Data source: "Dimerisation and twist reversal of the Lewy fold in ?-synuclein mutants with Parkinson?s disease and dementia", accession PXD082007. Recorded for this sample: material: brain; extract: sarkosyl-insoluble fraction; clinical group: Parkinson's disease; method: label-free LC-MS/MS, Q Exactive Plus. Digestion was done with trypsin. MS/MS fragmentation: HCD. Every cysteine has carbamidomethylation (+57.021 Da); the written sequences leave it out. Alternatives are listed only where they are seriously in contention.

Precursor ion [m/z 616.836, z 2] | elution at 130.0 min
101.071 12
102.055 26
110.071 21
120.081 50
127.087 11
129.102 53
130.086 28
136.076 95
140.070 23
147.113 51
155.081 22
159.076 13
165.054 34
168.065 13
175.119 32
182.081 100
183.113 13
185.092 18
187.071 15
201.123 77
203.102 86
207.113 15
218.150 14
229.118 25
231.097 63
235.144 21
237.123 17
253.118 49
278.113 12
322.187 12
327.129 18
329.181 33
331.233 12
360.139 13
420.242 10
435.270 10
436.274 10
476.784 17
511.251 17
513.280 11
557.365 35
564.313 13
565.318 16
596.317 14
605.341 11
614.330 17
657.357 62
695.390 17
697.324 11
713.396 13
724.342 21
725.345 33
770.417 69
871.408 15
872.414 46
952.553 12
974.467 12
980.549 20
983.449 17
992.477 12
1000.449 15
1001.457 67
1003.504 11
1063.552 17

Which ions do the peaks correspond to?
y1 +Y	182.08
y2 +A	253.12
b4	513.28
b5 +T	614.33
b6 +V	713.40
b7 +G	770.42
b9 +PI	980.55
b5-H2O	596.32
b6-H2O	695.39
a2	235.14
a9	952.55
imm H	110.07
imm Y	136.08

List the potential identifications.
YVIHTVGPIAY
Probability: 99%

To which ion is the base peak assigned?
The identity of the m/z 182.081 peak is y1: the last residue (Y), charge 1+.